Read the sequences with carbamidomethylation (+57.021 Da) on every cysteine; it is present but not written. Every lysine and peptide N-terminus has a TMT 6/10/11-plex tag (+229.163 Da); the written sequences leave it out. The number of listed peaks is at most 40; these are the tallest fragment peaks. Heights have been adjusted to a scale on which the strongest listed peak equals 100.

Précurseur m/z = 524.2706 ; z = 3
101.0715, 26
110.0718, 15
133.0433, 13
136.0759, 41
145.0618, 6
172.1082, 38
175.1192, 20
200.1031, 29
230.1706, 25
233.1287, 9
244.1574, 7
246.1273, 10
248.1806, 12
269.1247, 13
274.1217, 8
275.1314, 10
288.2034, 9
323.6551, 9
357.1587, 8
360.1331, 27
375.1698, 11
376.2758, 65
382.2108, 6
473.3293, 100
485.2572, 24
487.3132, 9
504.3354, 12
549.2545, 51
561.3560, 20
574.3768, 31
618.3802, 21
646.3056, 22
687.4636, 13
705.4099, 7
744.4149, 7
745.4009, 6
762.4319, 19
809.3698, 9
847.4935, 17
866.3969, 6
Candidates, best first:
- M[Oxidation]GDPYGSGGQK (confidence 99%)
Modified residues: oxidation on M1
Share of listed intensity explained: 48%
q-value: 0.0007
Protein: Splicing factor proline and glutamine rich (Sfpq, A0ABZ3NND6)
Protein positions: 633-643
Measured neutral mass: 1569.790 Da
Specificity: one end was not made by the enzyme
Peak annotations:
101.0715, 26 <Imm-Q>
110.0718, 15 <?>
133.0433, 13 <?>
136.0759, 41 <Imm-Y>
145.0618, 6 <?>
172.1082, 38 <?>
175.1192, 20 <?>
200.1031, 29 <?>
230.1706, 25 <whole tag>
233.1287, 9 <?>
244.1574, 7 <y2-NH3²⁺>
246.1273, 10 <?>
248.1806, 12 <?>
269.1247, 13 <?>
274.1217, 8 <?>
275.1314, 10 <?>
288.2034, 9 <?>
323.6551, 9 <?>
357.1587, 8 <?>
360.1331, 27 <?>
375.1698, 11 <?>
376.2758, 65 <y1>
382.2108, 6 <?>
473.3293, 100 <?>
485.2572, 24 <b3-CH4SO>
487.3132, 9 <y2-NH3>
504.3354, 12 <y2>
549.2545, 51 <b3>
561.3560, 20 <y3>
574.3768, 31 <?>
618.3802, 21 <y4>
646.3056, 22 <b4>
687.4636, 13 <?>
705.4099, 7 <y5>
744.4149, 7 <y6-H2O>
745.4009, 6 <y6-NH3>
762.4319, 19 <y6>
809.3698, 9 <b5>
847.4935, 17 <?>
866.3969, 6 <b6>

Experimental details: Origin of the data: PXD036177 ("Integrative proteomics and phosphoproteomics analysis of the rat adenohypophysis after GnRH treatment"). Sample organism: Rattus norvegicus. Sample details: material: adenohypophysis; multiplexed conditions: negative control and GnRH (gonadorelin) treated. Proteolysis was carried out with trypsin. How were the spectra acquired? On Q Exactive HF, using HCD.